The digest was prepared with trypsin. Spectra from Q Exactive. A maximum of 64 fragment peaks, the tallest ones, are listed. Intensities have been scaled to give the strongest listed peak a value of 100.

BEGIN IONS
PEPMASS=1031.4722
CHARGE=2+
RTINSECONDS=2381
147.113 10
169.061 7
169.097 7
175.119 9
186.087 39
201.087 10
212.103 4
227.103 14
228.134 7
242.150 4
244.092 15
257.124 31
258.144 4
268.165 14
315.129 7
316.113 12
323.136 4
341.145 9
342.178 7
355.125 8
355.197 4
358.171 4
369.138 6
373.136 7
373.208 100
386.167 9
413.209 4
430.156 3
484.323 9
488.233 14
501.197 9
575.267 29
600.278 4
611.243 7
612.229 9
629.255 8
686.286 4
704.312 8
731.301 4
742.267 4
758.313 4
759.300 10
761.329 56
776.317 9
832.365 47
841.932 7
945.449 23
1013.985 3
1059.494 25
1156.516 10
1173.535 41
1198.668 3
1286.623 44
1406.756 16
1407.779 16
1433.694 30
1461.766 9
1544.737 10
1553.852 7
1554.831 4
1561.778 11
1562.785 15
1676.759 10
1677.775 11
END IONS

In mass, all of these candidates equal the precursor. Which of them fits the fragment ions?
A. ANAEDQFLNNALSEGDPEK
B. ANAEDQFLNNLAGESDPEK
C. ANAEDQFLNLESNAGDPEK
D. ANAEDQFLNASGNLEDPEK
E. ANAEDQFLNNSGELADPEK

The answer is B, ANAEDQFLNNLAGESDPEK. b and y ions that find a matching peak: 17 for A, 19 for B, 15 for C, 15 for D and 16 for E.

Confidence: 0.99
Labelled peaks: 147.113: y1, 169.061: b2-NH3, 186.087: b2, 201.087: internal AE, 227.103: internal PE, 228.134: internal LN, 242.150: internal LAG, 244.092: internal DQ, 257.124: b3, 258.144: y2-H2O, 315.129: internal NAE, 316.113: internal AED, 342.178: internal LNN, 355.125: internal EDQ-H2O, 355.197: y3-H2O, 358.171: a4, 369.138: b4-NH3, 373.136: internal EDQ, 373.208: y3, 386.167: b4, 430.156: internal NAED, 488.233: y4, 501.197: b5, 575.267: y5, 611.243: b6-H2O, 612.229: b6-NH3, 629.255: b6, 704.312: y6, 758.313: b7-H2O, 759.300: b7-NH3, 761.329: y7, 776.317: b7, 832.365: y8, 945.449: y9, 1059.494: y10, 1156.516: y11-NH3, 1173.535: y11, 1286.623: y12, 1433.694: y13, 1544.737: y14-NH3, 1676.759: y15, 1677.775: y15 isotope